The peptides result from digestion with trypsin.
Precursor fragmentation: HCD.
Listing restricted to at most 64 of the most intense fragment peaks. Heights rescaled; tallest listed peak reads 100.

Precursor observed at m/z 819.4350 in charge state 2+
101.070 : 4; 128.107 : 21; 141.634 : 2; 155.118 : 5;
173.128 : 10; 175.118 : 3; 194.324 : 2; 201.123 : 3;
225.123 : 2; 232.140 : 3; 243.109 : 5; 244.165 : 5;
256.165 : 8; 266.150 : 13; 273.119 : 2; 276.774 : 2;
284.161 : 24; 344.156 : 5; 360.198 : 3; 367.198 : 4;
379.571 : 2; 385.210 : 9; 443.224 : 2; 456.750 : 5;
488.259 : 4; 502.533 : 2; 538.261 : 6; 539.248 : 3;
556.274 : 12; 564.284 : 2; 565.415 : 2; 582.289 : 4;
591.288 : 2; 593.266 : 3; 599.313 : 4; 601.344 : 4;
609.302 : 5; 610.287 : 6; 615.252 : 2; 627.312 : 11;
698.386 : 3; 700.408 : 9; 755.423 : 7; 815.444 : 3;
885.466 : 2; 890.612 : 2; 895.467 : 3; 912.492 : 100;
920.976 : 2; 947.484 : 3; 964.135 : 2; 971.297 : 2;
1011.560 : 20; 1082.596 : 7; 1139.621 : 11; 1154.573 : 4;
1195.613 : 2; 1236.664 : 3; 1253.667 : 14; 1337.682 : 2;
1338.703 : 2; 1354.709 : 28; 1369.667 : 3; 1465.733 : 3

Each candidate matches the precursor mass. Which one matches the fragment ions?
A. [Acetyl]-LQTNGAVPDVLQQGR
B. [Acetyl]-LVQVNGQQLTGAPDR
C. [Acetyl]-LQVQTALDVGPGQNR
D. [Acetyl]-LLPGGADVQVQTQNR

Answer: A
Matches among the b and y ions: 18 for A, 1 for B, 4 for C and 2 for D.

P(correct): 0.99
Fragment annotation:
- 101.070: Imm-Q
- 128.107: a1
- 175.118: y1
- 232.140: y2
- 243.109: int NGA
- 256.165: a2
- 266.150: b2-H2O
- 273.119: int TNG
- 284.161: b2
- 344.156: int QTN
- 360.198: y3
- 367.198: b3-H2O
- 385.210: b3
- 456.750: y8++
- 488.259: y4
- 538.261: b5-H2O
- 539.248: b5-NH3
- 556.274: b5
- 599.313: a6
- 601.344: y5
- 609.302: b6-H2O
- 610.287: b6-NH3
- 627.312: b6
- 700.408: y6
- 815.444: y7
- 895.467: y8-NH3
- 912.492: y8
- 1011.560: y9
- 1082.596: y10
- 1139.621: y11
- 1253.667: y12
- 1337.682: y13-NH3
- 1354.709: y13
- 1465.733: y14-NH3